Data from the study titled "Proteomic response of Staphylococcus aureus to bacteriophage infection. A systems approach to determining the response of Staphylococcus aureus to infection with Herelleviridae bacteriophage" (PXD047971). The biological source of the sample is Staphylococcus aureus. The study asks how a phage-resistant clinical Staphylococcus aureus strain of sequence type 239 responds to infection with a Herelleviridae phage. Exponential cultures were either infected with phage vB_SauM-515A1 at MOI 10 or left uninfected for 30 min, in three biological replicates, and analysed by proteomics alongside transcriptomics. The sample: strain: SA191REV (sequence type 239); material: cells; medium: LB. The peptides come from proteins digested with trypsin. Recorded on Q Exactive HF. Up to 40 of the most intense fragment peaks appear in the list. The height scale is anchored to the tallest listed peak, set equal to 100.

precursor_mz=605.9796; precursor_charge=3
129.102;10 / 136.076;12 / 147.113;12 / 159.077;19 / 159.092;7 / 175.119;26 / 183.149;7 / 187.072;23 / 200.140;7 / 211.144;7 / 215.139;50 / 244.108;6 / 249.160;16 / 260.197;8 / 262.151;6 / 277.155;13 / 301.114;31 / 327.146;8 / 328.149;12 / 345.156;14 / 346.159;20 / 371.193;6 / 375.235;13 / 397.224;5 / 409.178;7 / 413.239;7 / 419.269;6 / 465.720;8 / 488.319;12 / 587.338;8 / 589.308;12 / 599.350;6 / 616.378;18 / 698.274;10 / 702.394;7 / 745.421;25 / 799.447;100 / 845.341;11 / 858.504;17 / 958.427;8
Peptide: SDDKHDFIIEQILSR
Est. probability: 0.99
Mods: none
Formula: C79H126N22O27
Annotation:
129.102;10 ? / 136.076;12 ? / 147.113;12 ? / 159.077;19 ? / 159.092;7 ? / 175.119;26 y1 / 183.149;7 ? / 187.072;23 ? / 200.140;7 ? / 211.144;7 ? / 215.139;50 ? / 244.108;6 ? / 249.160;16 ? / 260.197;8 ? / 262.151;6 y2 / 277.155;13 ? / 301.114;31 ? / 327.146;8 ? / 328.149;12 ? / 345.156;14 ? / 346.159;20 ? / 371.193;6 internal IEQ / 375.235;13 y3 / 397.224;5 ? / 409.178;7 ? / 413.239;7 ? / 419.269;6 ? / 465.720;8 ? / 488.319;12 y4 / 587.338;8 ? / 589.308;12 ? / 599.350;6 y5-NH3 / 616.378;18 y5 / 698.274;10 b6 / 702.394;7 ? / 745.421;25 y6 / 799.447;100 ? / 845.341;11 b7 / 858.504;17 y7 / 958.427;8 b8